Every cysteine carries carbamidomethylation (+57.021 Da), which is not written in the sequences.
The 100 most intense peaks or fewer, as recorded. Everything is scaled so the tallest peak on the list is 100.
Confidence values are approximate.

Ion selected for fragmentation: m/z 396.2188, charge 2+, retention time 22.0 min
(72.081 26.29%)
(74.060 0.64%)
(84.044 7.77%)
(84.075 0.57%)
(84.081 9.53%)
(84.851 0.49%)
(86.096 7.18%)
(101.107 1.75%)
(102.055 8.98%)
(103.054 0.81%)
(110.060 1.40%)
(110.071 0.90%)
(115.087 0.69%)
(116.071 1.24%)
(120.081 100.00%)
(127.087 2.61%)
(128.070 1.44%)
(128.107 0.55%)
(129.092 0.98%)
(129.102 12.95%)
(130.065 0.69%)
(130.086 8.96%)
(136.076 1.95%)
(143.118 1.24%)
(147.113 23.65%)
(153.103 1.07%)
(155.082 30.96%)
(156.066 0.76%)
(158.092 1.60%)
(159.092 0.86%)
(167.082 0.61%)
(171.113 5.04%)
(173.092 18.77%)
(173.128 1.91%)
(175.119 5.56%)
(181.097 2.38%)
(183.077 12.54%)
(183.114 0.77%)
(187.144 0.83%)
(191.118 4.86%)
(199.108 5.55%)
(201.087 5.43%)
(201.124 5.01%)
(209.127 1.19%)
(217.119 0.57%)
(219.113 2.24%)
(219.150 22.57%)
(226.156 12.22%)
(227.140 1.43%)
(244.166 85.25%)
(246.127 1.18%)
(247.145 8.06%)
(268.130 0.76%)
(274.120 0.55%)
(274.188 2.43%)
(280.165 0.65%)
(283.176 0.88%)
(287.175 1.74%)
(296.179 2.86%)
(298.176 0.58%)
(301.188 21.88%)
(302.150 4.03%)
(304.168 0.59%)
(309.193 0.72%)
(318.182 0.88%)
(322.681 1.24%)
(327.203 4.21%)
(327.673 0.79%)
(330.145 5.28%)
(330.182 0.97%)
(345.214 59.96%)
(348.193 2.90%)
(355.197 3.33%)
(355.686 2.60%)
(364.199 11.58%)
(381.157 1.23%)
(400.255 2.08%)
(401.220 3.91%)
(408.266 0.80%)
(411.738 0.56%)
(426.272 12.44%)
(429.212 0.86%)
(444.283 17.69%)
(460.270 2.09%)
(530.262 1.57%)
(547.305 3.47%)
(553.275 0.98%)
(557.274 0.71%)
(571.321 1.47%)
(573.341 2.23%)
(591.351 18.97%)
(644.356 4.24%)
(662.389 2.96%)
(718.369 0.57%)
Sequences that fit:
* EAFVTPK	99%
Mods: none; Chemical formula: C37H58N8O11; Explained intensity: 79%; Source protein: Nuclear factor NF4 (TGME49_205580, A0A125YNJ5); Location: 331-337; Protein's organism: Toxoplasma gondii
Interpreted peaks:
| m/z | ion |
|---|---|
| 147.113 | y(1) |
| 244.166 | y(2) |
| 345.214 | y(3) |
| 444.283 | y(4) |
| 591.351 | y(5) |
| 296.179 | y(5)^2 |
| 662.389 | y(6) |
| 201.087 | b(2) |
| 129.102 | y(1)-H2O |
| 130.086 | y(1)-NH3 |
| 226.156 | y(2)-H2O |
| 227.140 | y(2)-NH3 |
| 327.203 | y(3)-H2O |
| 426.272 | y(4)-H2O |
| 573.341 | y(5)-H2O |
| 287.175 | y(5)-H2O^2 |
| 183.077 | b(2)-H2O |
| 330.145 | b(3)-H2O |
| 429.212 | b(4)-H2O |
| 530.262 | b(5)-H2O |
| 102.055 | a(1) |
| 173.092 | a(2) |
| 171.113 | internal-TP-CO |
| 173.128 | internal-VT-CO |
| 181.097 | internal-TP-H2O |
| 183.114 | internal-VT-H2O |
| 191.118 | internal-AF-CO |
| 199.108 | internal-TP |
| 201.124 | internal-VT |
| 219.113 | internal-AF |
| 219.150 | internal-FV-CO |
| 247.145 | internal-FV |
| 280.165 | internal-VTP-H2O |
| 298.176 | internal-VTP |
| 318.182 | internal-AFV |
| 330.182 | internal-FVT-H2O |
| 348.193 | internal-FVT |
| 72.081 | Imm-V |
| 74.060 | Imm-T |
| 84.044 | Imm-E-H2O |
| 84.081 | Imm-K-NH3 |
| 101.107 | Imm-K |
| 120.081 | Imm-F |

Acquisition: The sample analysed here came from Toxoplasma gondii ME49. Experimental condition: strain: ME49; extract: in-gel tryptic digest. Cleavage enzyme: trypsin. Tandem mass spectra were obtained on Orbitrap Eclipse.